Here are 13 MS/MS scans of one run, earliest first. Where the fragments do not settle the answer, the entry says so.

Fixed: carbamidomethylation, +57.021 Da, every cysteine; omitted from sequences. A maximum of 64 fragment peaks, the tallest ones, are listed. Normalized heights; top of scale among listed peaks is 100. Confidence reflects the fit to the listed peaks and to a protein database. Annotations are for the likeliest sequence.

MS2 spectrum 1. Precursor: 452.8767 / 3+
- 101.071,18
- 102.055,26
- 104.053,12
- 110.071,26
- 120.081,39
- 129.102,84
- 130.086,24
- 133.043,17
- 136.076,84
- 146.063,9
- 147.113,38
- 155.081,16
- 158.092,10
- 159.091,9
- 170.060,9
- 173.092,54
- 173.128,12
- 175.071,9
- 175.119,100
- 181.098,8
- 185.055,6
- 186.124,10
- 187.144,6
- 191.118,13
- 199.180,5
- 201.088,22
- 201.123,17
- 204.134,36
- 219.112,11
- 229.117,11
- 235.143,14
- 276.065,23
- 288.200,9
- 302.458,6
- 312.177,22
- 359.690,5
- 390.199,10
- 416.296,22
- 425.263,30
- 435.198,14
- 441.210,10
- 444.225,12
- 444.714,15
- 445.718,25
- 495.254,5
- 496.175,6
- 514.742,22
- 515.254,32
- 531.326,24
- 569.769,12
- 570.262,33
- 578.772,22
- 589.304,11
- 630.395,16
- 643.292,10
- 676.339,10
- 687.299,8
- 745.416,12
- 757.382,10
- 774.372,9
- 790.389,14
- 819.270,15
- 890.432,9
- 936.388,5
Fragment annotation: 136.076 = imm(Y); 129.102 = y1-H2O; 173.092 = a2; 120.081 = imm(F); 147.113 = y1; 204.134 = y2; 570.262 = y10-NH3^2; 102.055 = imm(E); 130.086 = y1-NH3; 578.772 = y10^2; 514.742 = y9^2; 201.088 = b2; 101.071 = imm(Q); 569.769 = y10-H2O^2; 441.210 = y8^2; 186.124 = y2-H2O; 390.199 = y4; 643.292 = y11^2
Leading candidate: AEQFYRGDGEGK
P(correct): 90%
Other possibilities: none found
PTMs: none; Calculated mass: 1355.6106 Da; Intensity explained: 44%; Bonds covered: 7 of 11; Precursor neutral mass: 1355.608 Da

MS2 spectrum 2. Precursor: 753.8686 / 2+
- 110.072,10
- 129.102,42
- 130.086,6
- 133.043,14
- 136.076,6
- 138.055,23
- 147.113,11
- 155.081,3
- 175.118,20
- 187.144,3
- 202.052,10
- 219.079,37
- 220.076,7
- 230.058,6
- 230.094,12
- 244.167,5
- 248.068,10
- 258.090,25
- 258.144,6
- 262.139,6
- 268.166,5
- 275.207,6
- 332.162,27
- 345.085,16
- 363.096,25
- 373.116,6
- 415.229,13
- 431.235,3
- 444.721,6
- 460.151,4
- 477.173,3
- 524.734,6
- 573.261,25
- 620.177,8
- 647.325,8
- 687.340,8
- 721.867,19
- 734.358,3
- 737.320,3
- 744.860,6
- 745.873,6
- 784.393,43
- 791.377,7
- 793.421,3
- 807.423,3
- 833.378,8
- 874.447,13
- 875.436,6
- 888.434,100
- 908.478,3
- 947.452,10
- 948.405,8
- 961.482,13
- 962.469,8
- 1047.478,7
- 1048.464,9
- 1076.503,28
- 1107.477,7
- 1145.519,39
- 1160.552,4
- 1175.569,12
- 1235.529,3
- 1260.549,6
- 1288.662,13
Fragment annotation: no assignments
Leading candidate: no confident match
Precursor neutral mass: 1505.723 Da

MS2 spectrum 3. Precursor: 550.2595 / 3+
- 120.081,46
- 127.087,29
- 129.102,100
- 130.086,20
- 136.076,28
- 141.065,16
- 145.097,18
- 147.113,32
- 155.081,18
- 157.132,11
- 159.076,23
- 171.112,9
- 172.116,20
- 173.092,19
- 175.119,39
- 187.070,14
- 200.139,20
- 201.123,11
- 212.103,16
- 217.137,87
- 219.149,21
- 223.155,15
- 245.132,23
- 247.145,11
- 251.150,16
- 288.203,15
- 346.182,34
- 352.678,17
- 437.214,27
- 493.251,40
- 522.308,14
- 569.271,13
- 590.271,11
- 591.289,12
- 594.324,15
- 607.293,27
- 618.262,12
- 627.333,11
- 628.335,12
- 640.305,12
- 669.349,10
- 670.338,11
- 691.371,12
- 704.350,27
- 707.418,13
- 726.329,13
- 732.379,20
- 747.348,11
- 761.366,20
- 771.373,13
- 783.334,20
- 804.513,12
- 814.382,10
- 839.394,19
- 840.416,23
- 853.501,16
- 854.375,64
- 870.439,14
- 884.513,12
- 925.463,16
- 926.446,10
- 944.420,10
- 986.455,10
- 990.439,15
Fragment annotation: 120.081 = imm(F); 493.251 = y4; 175.119 = y1; 346.182 = y3; 127.087 = a2; 607.293 = y5; 704.350 = y6; 761.366 = y7; 155.081 = b2; 352.678 = y6^2; 990.439 = y9; 747.348 = y13^2; 590.271 = y5-NH3; 944.420 = b9
Leading candidate: GPNNFKNDGPNFGNR isolated at M+1
P(correct): 99%
Other possibilities: none found
PTMs: none; Calculated mass: 1646.7550 Da; Intensity explained: 26%; Bonds covered: 8 of 14; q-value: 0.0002; Precursor neutral mass: 1647.757 Da (M+1 peak)

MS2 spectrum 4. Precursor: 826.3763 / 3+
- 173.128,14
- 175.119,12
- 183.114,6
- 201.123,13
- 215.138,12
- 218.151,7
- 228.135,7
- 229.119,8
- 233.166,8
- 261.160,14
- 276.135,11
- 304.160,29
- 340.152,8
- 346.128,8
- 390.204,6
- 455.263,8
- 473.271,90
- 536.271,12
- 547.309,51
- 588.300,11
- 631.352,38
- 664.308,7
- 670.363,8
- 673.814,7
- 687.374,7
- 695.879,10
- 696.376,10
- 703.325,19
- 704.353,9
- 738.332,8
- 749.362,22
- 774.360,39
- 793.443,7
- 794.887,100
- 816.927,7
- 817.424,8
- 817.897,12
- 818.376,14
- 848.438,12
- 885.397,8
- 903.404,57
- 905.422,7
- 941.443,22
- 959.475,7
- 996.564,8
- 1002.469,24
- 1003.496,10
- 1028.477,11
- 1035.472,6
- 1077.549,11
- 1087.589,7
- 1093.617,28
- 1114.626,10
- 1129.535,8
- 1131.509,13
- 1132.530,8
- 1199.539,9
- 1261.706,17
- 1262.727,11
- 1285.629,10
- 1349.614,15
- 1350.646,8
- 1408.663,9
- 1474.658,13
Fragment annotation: 473.271 = y5; 903.404 = y9; 774.360 = y8; 1002.469 = y10; 941.443 = b8; 703.325 = y7; 1131.509 = y11; 1474.658 = b13; 201.123 = y2-NH3; 588.300 = y6; 276.135 = b2; 1028.477 = b9; 1199.539 = b11-NH3; 1129.535 = b10; 885.397 = y9-H2O; 455.263 = y5-H2O; 664.308 = b12-H2O^2; 228.135 = y5-H2O^2; 218.151 = y2
Leading candidate: FQSDIHNVSTSEEVEADDPGTAK isolated at M+1
P(correct): 99%
Other possibilities: none found
PTMs: none; Calculated mass: 2475.1038 Da; Intensity explained: 37%; Bonds covered: 12 of 22; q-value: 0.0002; Precursor neutral mass: 2476.107 Da (M+1 peak)

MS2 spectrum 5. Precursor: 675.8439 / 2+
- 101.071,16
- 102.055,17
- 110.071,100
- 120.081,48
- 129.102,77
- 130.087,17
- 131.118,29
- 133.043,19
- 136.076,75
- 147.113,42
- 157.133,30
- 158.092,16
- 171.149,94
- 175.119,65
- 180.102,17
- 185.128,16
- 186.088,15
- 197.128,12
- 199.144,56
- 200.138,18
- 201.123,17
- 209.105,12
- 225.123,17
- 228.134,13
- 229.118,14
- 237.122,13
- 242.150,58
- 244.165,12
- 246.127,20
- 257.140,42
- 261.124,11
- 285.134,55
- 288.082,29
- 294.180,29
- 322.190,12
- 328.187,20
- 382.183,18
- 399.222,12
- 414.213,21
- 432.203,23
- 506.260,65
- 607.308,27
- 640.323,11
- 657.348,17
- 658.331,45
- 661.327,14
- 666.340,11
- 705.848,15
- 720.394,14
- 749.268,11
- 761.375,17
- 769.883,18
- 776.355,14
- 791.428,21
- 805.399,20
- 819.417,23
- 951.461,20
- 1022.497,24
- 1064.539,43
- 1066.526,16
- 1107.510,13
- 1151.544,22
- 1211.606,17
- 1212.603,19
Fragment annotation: 171.149 = a2; 129.102 = y1-H2O; 506.260 = y4; 199.144 = b2; 120.081 = imm(F); 147.113 = y1; 294.180 = y2; 607.308 = y5; 1022.497 = y9; 1151.544 = y10; 791.428 = y7; 951.461 = y8; 328.187 = b3; 133.043 = imm(C(cam)); 102.055 = imm(E); 130.087 = y1-NH3; 720.394 = y6; 399.222 = b4; 666.340 = prec-H2O^2
Leading candidate: VVEACALTPDFK isolated at M+1
P(correct): 99%
Other possibilities: none found
PTMs: only the fixed ones; Calculated mass: 1348.6697 Da; Intensity explained: 36%; Bonds covered: 9 of 11; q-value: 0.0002; Precursor neutral mass: 1349.673 Da (M+1 peak)

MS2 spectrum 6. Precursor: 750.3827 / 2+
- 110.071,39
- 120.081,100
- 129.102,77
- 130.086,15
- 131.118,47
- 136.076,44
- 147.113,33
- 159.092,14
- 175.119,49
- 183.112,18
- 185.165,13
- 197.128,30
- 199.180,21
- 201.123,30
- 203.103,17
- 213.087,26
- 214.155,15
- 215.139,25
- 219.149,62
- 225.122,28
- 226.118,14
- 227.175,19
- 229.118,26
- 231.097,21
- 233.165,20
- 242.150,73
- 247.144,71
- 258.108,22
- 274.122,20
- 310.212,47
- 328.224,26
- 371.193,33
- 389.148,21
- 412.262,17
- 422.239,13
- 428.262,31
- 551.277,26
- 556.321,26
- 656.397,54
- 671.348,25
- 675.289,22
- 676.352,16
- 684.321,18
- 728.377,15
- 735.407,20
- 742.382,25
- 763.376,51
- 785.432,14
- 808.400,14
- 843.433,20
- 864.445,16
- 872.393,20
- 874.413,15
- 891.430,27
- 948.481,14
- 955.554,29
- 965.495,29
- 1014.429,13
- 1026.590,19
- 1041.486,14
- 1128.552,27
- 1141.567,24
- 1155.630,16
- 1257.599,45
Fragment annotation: 120.081 = imm(F); 129.102 = y1-H2O; 242.150 = b2; 1257.599 = y10; 136.076 = imm(Y); 371.193 = b3; 147.113 = y1; 965.495 = y8; 225.122 = b2-NH3; 1128.552 = y9; 551.277 = y4; 735.407 = y6; 684.321 = y11-H2O^2; 864.445 = y7; 214.155 = a2; 130.086 = y1-NH3; 422.239 = y3
Leading candidate: IQEYTEALEQFK isolated at M+1
P(correct): 99%
Other possibilities: none found
PTMs: none; Calculated mass: 1497.7351 Da; Intensity explained: 33%; Bonds covered: 8 of 11; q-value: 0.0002; Precursor neutral mass: 1498.751 Da (M+1 peak)

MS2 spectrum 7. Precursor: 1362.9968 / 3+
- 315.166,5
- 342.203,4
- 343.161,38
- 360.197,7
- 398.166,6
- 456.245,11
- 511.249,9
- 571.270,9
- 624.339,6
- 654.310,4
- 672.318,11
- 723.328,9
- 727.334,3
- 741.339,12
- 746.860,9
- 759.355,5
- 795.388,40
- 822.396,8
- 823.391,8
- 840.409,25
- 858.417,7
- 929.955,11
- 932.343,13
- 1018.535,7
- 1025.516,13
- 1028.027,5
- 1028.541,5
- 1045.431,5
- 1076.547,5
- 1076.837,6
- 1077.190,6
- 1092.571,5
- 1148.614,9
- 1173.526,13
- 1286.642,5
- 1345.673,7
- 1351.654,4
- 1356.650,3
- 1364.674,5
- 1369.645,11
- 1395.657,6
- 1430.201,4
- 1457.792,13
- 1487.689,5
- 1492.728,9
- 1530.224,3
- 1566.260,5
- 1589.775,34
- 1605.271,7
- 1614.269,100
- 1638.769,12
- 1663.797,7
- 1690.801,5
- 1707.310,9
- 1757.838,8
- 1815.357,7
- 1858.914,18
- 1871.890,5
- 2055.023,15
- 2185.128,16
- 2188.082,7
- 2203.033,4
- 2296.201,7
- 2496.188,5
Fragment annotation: 1614.269 = y31^2; 795.388 = y15^2; 343.161 = b3; 1589.775 = y15; 840.409 = b8-H2O; 1858.914 = y18; 2055.023 = y20; 1025.516 = y9; 741.339 = b7-H2O; 672.318 = b6; 456.245 = b4; 929.955 = y18^2; 1148.614 = y22^2; 571.270 = b5; 1492.728 = y14; 1707.310 = y33^2; 746.860 = y14^2; 1757.838 = y34^2; 1605.271 = y31-H2O^2; 1663.797 = y32^2; 1815.357 = y35^2; 2296.201 = y22; 858.417 = b8; 360.197 = y4; 1395.657 = y13; 1028.027 = y20^2; 1690.801 = y16; 315.166 = a3; 2496.188 = b24; 759.355 = b7; 1871.890 = y36^2; 654.310 = b6-H2O; 342.203 = DLL internal; 1356.650 = prec-NH3^3; 1530.224 = y29^2
Leading candidate: NDLLDTSVPASNSAECDLKPVPATPPPSADFNKFEGGAR isolated at M+2
P(correct): 90%
Other possibilities: none found
PTMs: only the fixed ones; Calculated mass: 4083.9484 Da; Intensity explained: 69%; Bonds covered: 16 of 38; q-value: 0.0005; Precursor neutral mass: 4085.969 Da (M+2 peak)

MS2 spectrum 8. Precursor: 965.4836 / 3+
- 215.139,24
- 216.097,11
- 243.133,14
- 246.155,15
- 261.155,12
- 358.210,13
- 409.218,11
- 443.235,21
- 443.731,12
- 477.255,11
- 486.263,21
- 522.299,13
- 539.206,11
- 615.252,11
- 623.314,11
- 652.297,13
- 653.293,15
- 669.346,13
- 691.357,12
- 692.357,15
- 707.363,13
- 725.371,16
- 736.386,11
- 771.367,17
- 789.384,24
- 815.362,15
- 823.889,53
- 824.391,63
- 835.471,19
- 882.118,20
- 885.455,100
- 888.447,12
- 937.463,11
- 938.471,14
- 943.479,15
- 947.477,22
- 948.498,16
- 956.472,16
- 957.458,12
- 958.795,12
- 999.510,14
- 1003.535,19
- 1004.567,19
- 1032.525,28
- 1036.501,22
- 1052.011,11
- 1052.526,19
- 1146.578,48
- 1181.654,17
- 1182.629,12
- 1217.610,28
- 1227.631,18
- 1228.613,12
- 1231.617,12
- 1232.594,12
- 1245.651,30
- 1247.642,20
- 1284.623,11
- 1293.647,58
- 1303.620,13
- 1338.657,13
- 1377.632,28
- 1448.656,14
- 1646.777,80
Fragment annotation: 885.455 = y7; 1646.777 = y14; 824.391 = y14^2 iso1; 823.889 = y14^2; 1146.578 = b10; 1245.651 = b11; 1032.525 = y8; 1217.610 = y10; 1377.632 = y11; 215.139 = a2; 789.384 = b7; 443.235 = y7^2; 1052.526 = b19^2; 1227.631 = b11-H2O; 1181.654 = b11-CH4SO; 771.367 = b7-H2O; 815.362 = y14-NH3^2; 999.510 = b9; 1448.656 = y12; 243.133 = b2; 522.299 = y4; 358.210 = PIF internal; 958.795 = prec-NH3^3; 1228.613 = b11-NH3; 615.252 = PTACAN internal; 409.218 = y3; 1052.011 = y18^2
Leading candidate: ELGVDKM[Oxidation]PIFVPTACANFPHELAYR isolated at M+3
P(correct): 99%
Other possibilities: none found
PTMs: oxidation on M7; Calculated mass: 2890.4146 Da; Intensity explained: 56%; Bonds covered: 13 of 24; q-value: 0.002; Precursor neutral mass: 2893.429 Da (M+3 peak)

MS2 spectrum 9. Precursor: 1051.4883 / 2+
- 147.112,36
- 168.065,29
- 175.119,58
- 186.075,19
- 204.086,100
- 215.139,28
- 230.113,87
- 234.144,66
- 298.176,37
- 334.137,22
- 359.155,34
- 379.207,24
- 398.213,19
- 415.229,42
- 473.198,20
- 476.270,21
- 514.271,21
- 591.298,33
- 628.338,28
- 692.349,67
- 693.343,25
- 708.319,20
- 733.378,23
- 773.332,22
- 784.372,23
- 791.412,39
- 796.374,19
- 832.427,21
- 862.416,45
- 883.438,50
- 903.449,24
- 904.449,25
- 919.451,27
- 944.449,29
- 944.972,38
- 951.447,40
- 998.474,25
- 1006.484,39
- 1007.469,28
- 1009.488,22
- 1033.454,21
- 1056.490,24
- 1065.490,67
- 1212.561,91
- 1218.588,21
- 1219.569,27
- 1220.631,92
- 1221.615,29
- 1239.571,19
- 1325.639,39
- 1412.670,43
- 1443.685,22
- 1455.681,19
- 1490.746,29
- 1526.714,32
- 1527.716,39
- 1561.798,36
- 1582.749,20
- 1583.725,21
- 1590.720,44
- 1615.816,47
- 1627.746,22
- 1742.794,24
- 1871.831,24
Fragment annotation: 1212.561 = y10; 230.113 = b2; 1065.490 = y9; 692.349 = y6; 234.144 = y2; 1412.670 = y12; 951.447 = y8; 1527.716 = y13 iso1; 791.412 = y7; 1325.639 = y11; 147.112 = y1; 359.155 = b3; 591.298 = y5; 1526.714 = y13; 1627.746 = y14; 476.270 = y4; 473.198 = b4
Leading candidate: TQENTNSLFNCVTDEISK isolated at M+2
P(correct): 90%
Other possibilities: none found
PTMs: only the fixed ones; Calculated mass: 2098.9477 Da; Intensity explained: 35%; Bonds covered: 15 of 17; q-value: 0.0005; Precursor neutral mass: 2100.962 Da (M+2 peak)

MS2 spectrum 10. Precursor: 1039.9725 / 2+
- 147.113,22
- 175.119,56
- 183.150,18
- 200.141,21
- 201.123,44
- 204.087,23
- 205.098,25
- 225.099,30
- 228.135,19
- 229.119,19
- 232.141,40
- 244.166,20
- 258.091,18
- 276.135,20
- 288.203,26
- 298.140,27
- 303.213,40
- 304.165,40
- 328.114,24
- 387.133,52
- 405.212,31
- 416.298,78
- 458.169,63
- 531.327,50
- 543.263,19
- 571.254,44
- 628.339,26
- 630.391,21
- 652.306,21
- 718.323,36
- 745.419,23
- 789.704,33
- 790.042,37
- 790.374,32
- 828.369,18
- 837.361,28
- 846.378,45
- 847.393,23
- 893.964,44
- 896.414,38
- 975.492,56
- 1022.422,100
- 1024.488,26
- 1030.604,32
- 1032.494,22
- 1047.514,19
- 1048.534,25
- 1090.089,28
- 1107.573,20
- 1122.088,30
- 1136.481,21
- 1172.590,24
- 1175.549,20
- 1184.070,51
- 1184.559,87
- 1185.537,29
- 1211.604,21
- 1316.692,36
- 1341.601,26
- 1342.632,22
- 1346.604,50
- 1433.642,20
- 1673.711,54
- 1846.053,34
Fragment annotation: 1022.422 = y8; 1673.711 = y14; 1346.604 = y11; 304.165 = b3; 405.212 = b4; 837.361 = y14^2; 205.098 = b2; 147.113 = y1; 1136.481 = y9
Leading candidate: GFVTPDDPLNPETDWSCK isolated at M+1
P(correct): 85%
Other possibilities: none of these - 15%
PTMs: only the fixed ones; Calculated mass: 2076.9099 Da; Intensity explained: 17%; Bonds covered: 7 of 17; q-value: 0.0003; Precursor neutral mass: 2077.930 Da (M+1 peak)

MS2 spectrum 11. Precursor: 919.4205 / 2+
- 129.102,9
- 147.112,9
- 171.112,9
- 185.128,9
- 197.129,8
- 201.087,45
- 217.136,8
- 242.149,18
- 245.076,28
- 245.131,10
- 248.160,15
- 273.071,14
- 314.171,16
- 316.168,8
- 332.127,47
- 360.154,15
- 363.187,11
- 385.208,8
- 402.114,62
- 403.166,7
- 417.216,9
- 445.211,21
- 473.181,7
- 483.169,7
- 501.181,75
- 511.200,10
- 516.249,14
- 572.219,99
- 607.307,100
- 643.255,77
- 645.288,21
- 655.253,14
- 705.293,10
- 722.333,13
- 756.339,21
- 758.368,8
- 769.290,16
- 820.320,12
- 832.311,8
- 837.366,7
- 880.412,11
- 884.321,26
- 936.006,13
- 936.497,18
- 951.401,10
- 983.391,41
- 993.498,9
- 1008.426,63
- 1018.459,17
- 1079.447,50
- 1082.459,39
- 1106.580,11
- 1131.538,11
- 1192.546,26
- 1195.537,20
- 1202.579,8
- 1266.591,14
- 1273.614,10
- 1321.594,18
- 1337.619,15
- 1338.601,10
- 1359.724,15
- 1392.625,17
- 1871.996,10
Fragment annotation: 607.307 = y5; 1008.426 = y9; 332.127 = b3; 201.087 = b2; 1192.546 = y11; 645.288 = b6; 445.211 = b4; 242.149 = LAG internal; 1321.594 = y12; 1392.625 = y13; 314.171 = LAE internal; 248.160 = y2; 360.154 = DPF internal; 516.249 = b5; 722.333 = y6; 363.187 = y3; 951.401 = y8; 147.112 = y1; 417.216 = a4; 129.102 = y1-H2O; 316.168 = MLA internal; 385.208 = AELA internal; 758.368 = b7; 837.366 = y7
Leading candidate: AEMLAELAGNDDPFDTK isolated at M+1
P(correct): 99%
Other possibilities: none found
PTMs: none; Calculated mass: 1835.8247 Da; Intensity explained: 38%; Bonds covered: 14 of 16; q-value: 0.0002; Precursor neutral mass: 1836.826 Da (M+1 peak)

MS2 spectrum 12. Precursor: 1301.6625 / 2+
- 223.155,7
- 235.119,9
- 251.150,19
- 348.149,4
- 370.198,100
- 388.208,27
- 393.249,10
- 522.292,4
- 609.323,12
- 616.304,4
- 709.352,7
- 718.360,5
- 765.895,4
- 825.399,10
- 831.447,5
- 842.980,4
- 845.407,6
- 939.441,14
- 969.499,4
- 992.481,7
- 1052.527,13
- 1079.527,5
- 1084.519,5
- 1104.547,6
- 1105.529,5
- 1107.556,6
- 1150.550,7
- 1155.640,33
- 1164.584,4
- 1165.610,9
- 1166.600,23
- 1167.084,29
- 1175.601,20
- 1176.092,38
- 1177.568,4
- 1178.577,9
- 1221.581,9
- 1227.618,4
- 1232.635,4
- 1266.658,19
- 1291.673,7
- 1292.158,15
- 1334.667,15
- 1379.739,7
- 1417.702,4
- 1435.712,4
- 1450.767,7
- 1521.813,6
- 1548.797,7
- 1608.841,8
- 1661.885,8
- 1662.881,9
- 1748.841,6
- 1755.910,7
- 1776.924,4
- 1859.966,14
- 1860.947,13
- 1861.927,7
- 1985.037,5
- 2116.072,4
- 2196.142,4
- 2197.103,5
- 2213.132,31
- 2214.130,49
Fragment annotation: 370.198 = b3-H2O; 2214.130 = y20 iso1; 2213.132 = y20; 1167.084 = y21-NH3^2; 388.208 = b3; 1166.600 = y21-H2O^2; 1175.601 = y21^2; 251.150 = b2; 1266.658 = y11; 1292.158 = prec-NH3^2; 1334.667 = b12; 939.441 = y8; 1052.527 = y9; 609.323 = y5; 393.249 = y3; 825.399 = y7; 235.119 = HP internal; 1662.881 = b15 iso1; 1221.581 = b11; 1165.610 = y10; 1608.841 = y15; 1661.885 = b15; 223.155 = a2; 1548.797 = b14; 1291.673 = prec-H2O^2; 1450.767 = y13; 1379.739 = y12; 709.352 = b13-H2O^2; 1755.910 = y16; 992.481 = b8; 1150.550 = b10; 1521.813 = y14; 845.407 = b7; 1104.547 = b20^2; 831.447 = b15^2; 1985.037 = y18; 718.360 = b13^2; 2116.072 = y19; 616.304 = b5; 1435.712 = b13; 1417.702 = b13-H2O; 1227.618 = b22^2; 522.292 = y4; 765.895 = b14-H2O^2
Leading candidate: HIHPMTQFSAAITLLNSESEFVK isolated at M+2
P(correct): 99%
Other possibilities: none found
PTMs: none; Calculated mass: 2599.3105 Da; Intensity explained: 77%; Bonds covered: 18 of 22; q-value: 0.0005; Precursor neutral mass: 2601.310 Da (M+2 peak)

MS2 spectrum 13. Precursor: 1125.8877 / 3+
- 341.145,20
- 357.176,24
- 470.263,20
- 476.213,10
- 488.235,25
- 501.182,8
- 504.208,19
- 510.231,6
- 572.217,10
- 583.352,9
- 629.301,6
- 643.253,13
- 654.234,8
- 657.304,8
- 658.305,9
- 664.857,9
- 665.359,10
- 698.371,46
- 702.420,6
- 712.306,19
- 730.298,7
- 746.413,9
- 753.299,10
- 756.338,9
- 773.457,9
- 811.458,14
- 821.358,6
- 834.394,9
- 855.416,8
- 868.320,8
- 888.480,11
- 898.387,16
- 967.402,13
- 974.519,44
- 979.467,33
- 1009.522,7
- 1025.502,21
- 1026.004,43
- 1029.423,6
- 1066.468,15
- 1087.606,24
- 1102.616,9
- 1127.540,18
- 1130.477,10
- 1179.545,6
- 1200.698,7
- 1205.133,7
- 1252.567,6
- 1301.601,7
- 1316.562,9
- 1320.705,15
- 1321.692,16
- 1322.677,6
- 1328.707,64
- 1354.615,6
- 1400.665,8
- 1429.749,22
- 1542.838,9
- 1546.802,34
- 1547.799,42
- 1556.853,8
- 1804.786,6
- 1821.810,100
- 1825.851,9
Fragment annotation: 1328.707 = y12; 979.467 = b9; 1429.749 = y13; 712.306 = b6; 888.480 = y8; 665.359 = y12^2 iso1; 1542.838 = y14; 773.457 = y7; 664.857 = y12^2; 1102.616 = y10; 1301.601 = b23^2; 702.420 = y6; 1354.615 = b12
Leading candidate: THMVNEPGLPDYYDSLLTPETLDASVQQIK isolated at M+1
P(correct): 90%
Other possibilities: none found
PTMs: none; Calculated mass: 3373.6388 Da; Intensity explained: 21%; Bonds covered: 10 of 29; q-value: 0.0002; Precursor neutral mass: 3374.641 Da (M+1 peak)

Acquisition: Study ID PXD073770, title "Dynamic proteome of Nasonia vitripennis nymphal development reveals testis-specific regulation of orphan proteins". The sample comes from Nasonia vitripennis. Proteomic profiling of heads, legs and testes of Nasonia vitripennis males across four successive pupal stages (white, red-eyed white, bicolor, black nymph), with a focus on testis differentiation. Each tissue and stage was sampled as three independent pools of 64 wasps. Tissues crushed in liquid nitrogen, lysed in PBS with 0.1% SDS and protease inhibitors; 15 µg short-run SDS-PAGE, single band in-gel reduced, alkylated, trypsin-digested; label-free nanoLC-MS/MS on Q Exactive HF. Digestion of the proteins employed trypsin. Spectra from Q Exactive HF.